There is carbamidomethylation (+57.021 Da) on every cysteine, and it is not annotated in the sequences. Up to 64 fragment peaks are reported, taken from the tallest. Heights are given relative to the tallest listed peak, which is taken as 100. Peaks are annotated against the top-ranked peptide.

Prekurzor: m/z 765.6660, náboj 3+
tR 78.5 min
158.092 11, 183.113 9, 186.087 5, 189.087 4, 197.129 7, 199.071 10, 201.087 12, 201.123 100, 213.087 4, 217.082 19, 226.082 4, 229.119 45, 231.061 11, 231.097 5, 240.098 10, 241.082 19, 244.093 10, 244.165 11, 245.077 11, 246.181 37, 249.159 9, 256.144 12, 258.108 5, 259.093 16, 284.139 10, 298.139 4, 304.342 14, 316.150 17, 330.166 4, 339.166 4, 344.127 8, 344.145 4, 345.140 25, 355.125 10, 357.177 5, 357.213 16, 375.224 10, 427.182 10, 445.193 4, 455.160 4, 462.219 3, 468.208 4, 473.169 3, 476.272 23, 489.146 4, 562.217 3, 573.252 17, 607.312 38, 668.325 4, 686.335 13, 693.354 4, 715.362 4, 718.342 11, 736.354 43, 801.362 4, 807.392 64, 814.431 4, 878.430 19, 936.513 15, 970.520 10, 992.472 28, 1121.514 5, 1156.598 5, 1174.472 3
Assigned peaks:
m/z 246.181: y(2) +VK
m/z 375.224: y(3) +E
m/z 476.272: y(4) +T
m/z 607.312: y(5) +M
m/z 736.354: y(6) +E
m/z 807.392: y(7) +A
m/z 878.430: y(8) +A
m/z 992.472: y(9) +N
m/z 1121.514: y(10) +E
m/z 229.119: b(2) +DL
m/z 316.150: b(3) +S
m/z 445.193: b(4) +E
m/z 573.252: b(5) +Q
m/z 686.335: b(6) +L
m/z 801.362: b(7) +D
m/z 1174.472: b(10) +DEE
m/z 357.213: y(3)-H2O
m/z 718.342: y(6)-H2O
m/z 298.139: b(3)-H2O
m/z 427.182: b(4)-H2O
m/z 668.325: b(6)-H2O
m/z 201.123: a(2)
m/z 158.092: int NA-CO
m/z 186.087: int NA
m/z 189.087: int SE-CO
m/z 199.071: int SE-H2O
m/z 201.087: int AE
m/z 213.087: int TE-H2O
m/z 217.082: int SE
m/z 226.082: int EN-H2O
m/z 231.061: int DD
m/z 231.097: int TE
m/z 240.098: int EQ-H2O
m/z 241.082: int EE-H2O
m/z 244.093: int EN
m/z 245.077: int DE
m/z 258.108: int EQ
m/z 259.093: int EE
m/z 330.166: int LSE
m/z 344.145: int LDD
m/z 345.140: int SEQ
m/z 357.177: int QLD
m/z 489.146: int DDEE
Ranking:
- DLSEQLDDEEENAAEMTEVK (confident, 99%)
Modified residues: none | Precursor error: +0.8 ppm | Matched intensity: 82% | Bonds covered: 15 of 19 | Observed mass: 2293.976 Da

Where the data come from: Digest: trypsin. Instrument = Q Exactive.